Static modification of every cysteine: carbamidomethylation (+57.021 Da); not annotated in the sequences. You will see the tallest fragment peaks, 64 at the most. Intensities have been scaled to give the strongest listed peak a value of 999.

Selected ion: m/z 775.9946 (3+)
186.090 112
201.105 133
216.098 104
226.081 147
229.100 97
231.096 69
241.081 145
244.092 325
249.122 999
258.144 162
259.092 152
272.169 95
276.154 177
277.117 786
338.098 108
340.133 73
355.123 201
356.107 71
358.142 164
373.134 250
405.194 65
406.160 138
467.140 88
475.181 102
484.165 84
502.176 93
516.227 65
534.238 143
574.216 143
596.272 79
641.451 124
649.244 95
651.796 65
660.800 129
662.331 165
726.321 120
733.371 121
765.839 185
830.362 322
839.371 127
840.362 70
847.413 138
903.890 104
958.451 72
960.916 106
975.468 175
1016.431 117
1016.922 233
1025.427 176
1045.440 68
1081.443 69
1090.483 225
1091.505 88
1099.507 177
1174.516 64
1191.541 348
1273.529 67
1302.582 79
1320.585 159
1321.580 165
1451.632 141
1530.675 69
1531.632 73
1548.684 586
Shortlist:
1. FEENEEPMETDQNAKEEEK (confidence 99%)
Modified residues: none
Chemical formula: C95H144N24O42S
Calculated monoisotopic mass: 2324.9591 Da
Bonds covered: 16 of 18
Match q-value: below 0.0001
From protein: Heat shock 70 kDa protein 4 (HSPA4, Q2TFN9)
Species: Canis lupus
Residues the ladder does not order: F1-E2, E18-K19
Peak identities: 201.11 int(PM-CO) | 216.10 int(EN-CO) | 226.08 int(EN-H2O) | 229.10 int(PM) | 231.10 int(ET) | 241.08 int(EE-H2O) | 244.09 int(EN) | 249.12 a2 | 258.14 y2-H2O | 259.09 int(EE) | 276.15 y2 | 277.12 b2 | 340.13 int(EPM-H2O) | 355.12 int(EEN-H2O) | 358.14 int(EPM) | 373.13 int(EEN) | 405.19 y3 | 406.16 b3 | 502.18 int(EENE) | 516.23 y4-H2O | 534.24 y4 | 574.22 int(PMETD) | 596.27 y10^2 | 649.24 b5 | 651.80 y11-H2O^2 | 660.80 y11^2 | 662.33 y5 | 726.32 y12^2 | 733.37 y6 | 765.84 y13-H2O^2 | 830.36 y14-H2O^2 | 839.37 y14^2 | 847.41 y7 | 903.89 y15^2 | 958.45 y8-NH3 | 960.92 y16^2 | 975.47 y8 | 1016.43 y17-H2O^2 | 1016.92 b17-H2O^2 | 1025.43 y17^2 | 1081.44 b18-H2O^2 | 1090.48 y9 | 1174.52 y10-NH3 | 1191.54 y10 | 1302.58 y11-H2O | 1320.59 y11 | 1321.58 y11 M+1 | 1451.63 y12 | 1530.68 y13-H2O | 1531.63 y13-NH3 | 1548.68 y13

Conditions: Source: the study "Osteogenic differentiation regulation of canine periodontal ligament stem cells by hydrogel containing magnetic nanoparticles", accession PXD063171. Taxonomy: Canis lupus lupus. Recorded for this sample: material: periodontal ligament stem cells. Enzyme: trypsin. What were the spectra measured on? Q Exactive.